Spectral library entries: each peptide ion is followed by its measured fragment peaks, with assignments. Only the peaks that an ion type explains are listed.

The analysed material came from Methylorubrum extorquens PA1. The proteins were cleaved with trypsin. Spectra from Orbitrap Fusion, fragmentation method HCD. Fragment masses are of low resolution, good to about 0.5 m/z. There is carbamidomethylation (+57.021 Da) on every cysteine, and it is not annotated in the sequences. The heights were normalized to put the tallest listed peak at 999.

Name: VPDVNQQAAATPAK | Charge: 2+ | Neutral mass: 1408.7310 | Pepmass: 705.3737
# m/z	rel_int	ion
147.1	125	y1+
169.2	132	a2+
197.2	79	b2+
218.2	47	y2+
312.1	297	b3+
315.2	533	y3+
383.3	95	a4+
398.2	30	y4-H2O+
411.1	109	b4+
416.3	136	y4+
487.4	46	y5+
507.4	90	b5-H2O+
525.3	31	b5+
540.3	37	y6-H2O+
558.3	106	y6+
559.3	39	y6+ M+1
629.5	176	y7+
630.4	31	y7+ M+1
647.0	136	y13-H2O++
653.3	37	b6+
656.1	999	y13++
696.5	196	precursor-H2O++
757.5	133	y8+
764.4	31	b7-NH3+
835.4	40	b8-NH3+
852.5	44	b8+
885.6	128	y9+
982.6	26	y10-NH3+
994.6	50	b10+
999.6	274	y10+
1000.5	174	y10+ M+1
1077.6	52	b11-H2O+
1078.6	53	b11-NH3+
1095.6	35	b11+
1098.7	47	y11+
1213.8	151	y12+
1214.7	41	y12+ M+1
//
Confidence: 99%

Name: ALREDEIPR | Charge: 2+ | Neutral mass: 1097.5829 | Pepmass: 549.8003
# m/z	rel_int	ion
175.2	375	y1+
185.2	188	b2+
255.2	387	y2-NH3+
272.2	377	y2+
341.3	181	b3+
385.3	264	y3+
514.3	728	y4+
515.2	199	y4+ M+1
541.1	257	precursor-H2O++
585.4	999	b5+
586.3	143	b5+ M+1
714.4	445	b6+
715.6	84	b6+ M+1
758.5	171	y6+
827.5	327	b7+
828.4	88	b7+ M+1
//
Confidence: 99%

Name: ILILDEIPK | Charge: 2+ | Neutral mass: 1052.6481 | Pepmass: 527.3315
# m/z	rel_int	ion
129.1	95	y1-H2O+
147.1	29	y1+
199.2	999	a2+
227.1	602	b2+
244.2	451	y2+
340.3	105	b3+
486.5	62	y4+
584.4	105	y5-NH3+
601.4	192	y5+
602.4	22	y5+ M+1
714.4	381	y6+
715.3	74	y6+ M+1
827.6	577	y7+
828.7	140	y7+ M+1
//
Confidence: 99%

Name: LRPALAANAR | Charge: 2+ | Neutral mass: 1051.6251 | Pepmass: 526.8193
# m/z	rel_int	ion
157.1	214	y1-H2O+
175.1	149	y1+
253.1	434	b2-NH3+
270.2	284	b2+
367.2	59	b3+
392.4	155	y8++
420.2	307	b4-H2O+
431.3	78	y4+
438.3	33	b4+
470.3	109	y9++
502.2	38	y5+
518.3	999	precursor-H2O++
622.4	37	b6+
783.6	614	y8+
784.5	190	y8+ M+1
807.5	41	b8+
861.5	47	b9-NH3+
878.6	41	b9+
//
Confidence: 99%